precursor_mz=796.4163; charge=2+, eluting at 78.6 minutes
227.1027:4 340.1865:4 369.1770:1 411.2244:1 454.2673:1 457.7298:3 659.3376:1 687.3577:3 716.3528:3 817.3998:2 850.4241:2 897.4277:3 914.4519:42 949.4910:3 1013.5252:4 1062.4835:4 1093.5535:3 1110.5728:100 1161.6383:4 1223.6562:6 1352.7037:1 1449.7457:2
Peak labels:
mz,ion
716.3528,y8
817.3998,y9
914.4519,y10
457.7298,y10++
1013.5252,y11
1110.5728,y12
1223.6562,y13
1352.7037,y14
1449.7457,y15
369.1770,b4
897.4277,y10-NH3
1093.5535,y12-NH3
227.1027,int(PE)
340.1865,int(PEL)
411.2244,int(APEL)
Putative peptide: AAPELPVPTGGPMAGAR (0.99)
Modified residues: none
Chemical formula: C69H114N20O21S
Calculated monoisotopic mass: 1590.8188 Da
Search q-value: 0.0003
Protein match: V-type proton ATPase subunit B, brain isoform (Atp6v1b2, P62814)
Position in protein: 13-29
Organism: Mus musculus
Neutral mass: 1590.818 Da
Cleavage: one end was not made by the enzyme
Order taken from the database: G10-R17

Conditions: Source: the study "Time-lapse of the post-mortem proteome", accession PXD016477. Sampled organism(s): Mus musculus. Conditions of this sample: strain: CBB6F1; material: mandible (dentary); genotype: wild type; treatment: post-mortem at 21 °C; time: 24 h post-mortem. The digestion used trypsin. Analysis was carried out on Q Exactive.